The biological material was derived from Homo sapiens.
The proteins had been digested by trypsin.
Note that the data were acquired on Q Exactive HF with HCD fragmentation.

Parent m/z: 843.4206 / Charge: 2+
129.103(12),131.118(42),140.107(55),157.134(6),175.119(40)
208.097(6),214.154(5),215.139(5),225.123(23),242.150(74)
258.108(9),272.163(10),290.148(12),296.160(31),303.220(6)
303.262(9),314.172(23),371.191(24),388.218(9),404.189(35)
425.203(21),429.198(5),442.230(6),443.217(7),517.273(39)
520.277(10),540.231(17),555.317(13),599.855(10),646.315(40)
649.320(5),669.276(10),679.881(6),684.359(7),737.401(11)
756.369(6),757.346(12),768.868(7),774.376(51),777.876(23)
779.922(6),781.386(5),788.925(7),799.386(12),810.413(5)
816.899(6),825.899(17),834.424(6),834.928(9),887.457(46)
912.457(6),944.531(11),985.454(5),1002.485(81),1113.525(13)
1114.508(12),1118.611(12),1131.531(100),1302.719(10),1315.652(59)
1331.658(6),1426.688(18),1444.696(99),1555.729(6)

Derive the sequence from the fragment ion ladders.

Since the precursor at m/z 843.4206 has charge 2+, its neutral mass is 1684.827 Da.

Beginning at water plus a proton (19.018), read the y ions from the C-terminus:
y1 175.119: +156.101 = R
y2 290.148: +115.029 = D
y3 404.189: +114.041 = N
y4 517.273: +113.084 = L/I
y5 646.315: +129.042 = E
y6 774.376: +128.061 = Q
y7 887.457: +113.081 = L/I
y8 1002.485: +115.028 = D
y9 1131.531: +129.046 = E
y? 1315.652: +184.121 = a gap, perhaps A + L/I
y? 1444.696: +129.044 = E
From the end of the y ladder to the whole peptide (MH+): 241.14 = a gap, perhaps L/I + Q

b ions: N-terminus first, starting mass one proton (1.007):
b2 242.150: +241.143 = a gap, perhaps L/I + Q
b3 371.191: +129.041 = E
b? 555.317: +184.126 = a gap, perhaps A + L/I
b? 684.359: +129.042 = E
b? 799.386: +115.027 = D

Result: <gap 241.143>E<gap 184.126>EDLQELNDR, incomplete where a mass is shown. I and L are not distinguished.

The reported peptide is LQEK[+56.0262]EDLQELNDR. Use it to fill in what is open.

241.143 Da is LQ, whose residues add up to 241.143.
184.126 Da is K[+56.0262], whose residues add up to 184.121.
Total: 1684.827 Da calculated, 1684.827 Da from the precursor.

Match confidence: fairly confident
Labelled peaks: 175.119 = y(1); 214.154 = a(2); 225.123 = b(2)-NH3; 242.150 = b(2); 258.108 = internal QE; 290.148 = y(2); 296.160 = internal EK[+56.0262]-H2O; 314.172 = internal EK[+56.0262]; 371.191 = b(3); 404.189 = y(3); 425.203 = internal EK[+56.0262]E-H2O; 429.198 = internal K[+56.0262]ED; 442.230 = internal QEK[+56.0262]; 443.217 = internal EK[+56.0262]E; 517.273 = y(4); 555.317 = b(4); 646.315 = y(5); 649.320 = y(10)-H2O^2+; 684.359 = b(5); 756.369 = b(12)^2+; 757.346 = y(6)-NH3; 774.376 = y(6); 777.876 = y(12)-H2O^2+; 799.386 = b(6); 834.424 = prec-H2O^2+; 834.928 = prec-H2O^2+ isotope; 887.457 = y(7); 985.454 = y(8)-NH3; 1002.485 = y(8); 1113.525 = y(9)-H2O; 1114.508 = y(9)-NH3; 1131.531 = y(9); 1315.652 = y(10); 1426.688 = y(11)-H2O; 1444.696 = y(11); 1555.729 = y(12)-NH3